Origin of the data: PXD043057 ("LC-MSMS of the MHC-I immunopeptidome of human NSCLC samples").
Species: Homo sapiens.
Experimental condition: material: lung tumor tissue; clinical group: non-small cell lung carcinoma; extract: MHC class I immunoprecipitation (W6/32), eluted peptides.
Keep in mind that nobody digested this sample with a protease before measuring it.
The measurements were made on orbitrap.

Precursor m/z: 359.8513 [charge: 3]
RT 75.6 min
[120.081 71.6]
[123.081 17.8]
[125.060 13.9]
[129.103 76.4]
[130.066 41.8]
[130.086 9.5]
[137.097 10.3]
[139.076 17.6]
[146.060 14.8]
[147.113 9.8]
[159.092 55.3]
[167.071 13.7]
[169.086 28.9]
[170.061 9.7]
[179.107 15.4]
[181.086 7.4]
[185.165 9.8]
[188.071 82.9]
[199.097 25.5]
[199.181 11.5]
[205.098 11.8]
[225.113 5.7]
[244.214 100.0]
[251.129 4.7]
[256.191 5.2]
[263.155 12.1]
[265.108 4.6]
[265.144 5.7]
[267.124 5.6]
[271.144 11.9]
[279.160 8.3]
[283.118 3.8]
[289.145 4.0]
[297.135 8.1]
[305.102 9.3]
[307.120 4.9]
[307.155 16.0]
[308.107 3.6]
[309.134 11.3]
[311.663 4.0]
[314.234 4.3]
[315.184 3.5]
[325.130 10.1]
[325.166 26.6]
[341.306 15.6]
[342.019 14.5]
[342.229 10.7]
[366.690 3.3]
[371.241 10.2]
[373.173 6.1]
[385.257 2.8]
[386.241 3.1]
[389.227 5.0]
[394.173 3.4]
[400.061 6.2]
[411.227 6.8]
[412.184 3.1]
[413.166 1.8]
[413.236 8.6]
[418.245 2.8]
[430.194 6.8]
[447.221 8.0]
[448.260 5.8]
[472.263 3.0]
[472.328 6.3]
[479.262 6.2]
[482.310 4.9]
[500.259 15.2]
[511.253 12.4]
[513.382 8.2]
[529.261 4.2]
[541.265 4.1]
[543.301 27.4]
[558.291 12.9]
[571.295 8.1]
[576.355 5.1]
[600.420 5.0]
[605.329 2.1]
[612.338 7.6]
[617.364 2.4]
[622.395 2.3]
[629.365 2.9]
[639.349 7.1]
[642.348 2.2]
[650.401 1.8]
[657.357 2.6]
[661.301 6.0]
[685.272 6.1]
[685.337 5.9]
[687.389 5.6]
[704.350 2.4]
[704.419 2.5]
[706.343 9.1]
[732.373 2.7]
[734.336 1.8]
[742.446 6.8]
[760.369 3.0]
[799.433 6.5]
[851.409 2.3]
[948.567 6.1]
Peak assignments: 159.092 W immonium | 205.098 y1 | 308.107 y2 | 373.173 b3 | 412.184 b4-H2O | 413.166 b4-NH3 | 430.194 b4 | 541.265 b5-NH3 | 558.291 b5 | 629.365 a6 | 639.349 b6-H2O | 657.357 b6
First choice: KEDGKVICW
Estimated confidence: high, 90%
Chemical formula: C48H76N12O14S; Calculated monoisotopic mass: 1076.5325 Da; Error: -0.4 ppm; Share of listed intensity explained: 10%; Source protein: E3 ubiquitin-protein ligase TRIM22 (TRIM22, Q8IYM9); Species: Homo sapiens; Stretches of unproven order: K1-D3